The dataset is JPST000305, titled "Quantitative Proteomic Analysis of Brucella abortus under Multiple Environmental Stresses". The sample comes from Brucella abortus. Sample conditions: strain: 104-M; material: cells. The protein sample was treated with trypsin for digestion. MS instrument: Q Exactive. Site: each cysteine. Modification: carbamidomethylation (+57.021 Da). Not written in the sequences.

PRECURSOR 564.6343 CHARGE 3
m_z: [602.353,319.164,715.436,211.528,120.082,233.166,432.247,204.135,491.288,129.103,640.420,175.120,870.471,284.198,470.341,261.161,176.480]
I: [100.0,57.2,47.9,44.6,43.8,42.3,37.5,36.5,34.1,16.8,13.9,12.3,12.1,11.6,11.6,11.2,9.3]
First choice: IFESQDSAVLGILN[+0.9840]GK
Chance of being right: 0.90
Chemical formula: C75H122N18O26
Mass error: +2.0 ppm
Intensity explained: 75%
Bond coverage: 6 of 15
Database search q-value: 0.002
Source protein: Dihydroxy-acid dehydratase (ilvD, Q57FS2)
Protein's organism: Brucella abortus
Fragment assignments:
* 120.082 = immonium F
* 129.103 = y1-H2O
* 204.135 = y2
* 233.166 = a2
* 261.161 = b2
* 284.198 = internal-AVL
* 319.164 = y3
* 432.247 = y4
* 602.353 = y6
* 715.436 = y7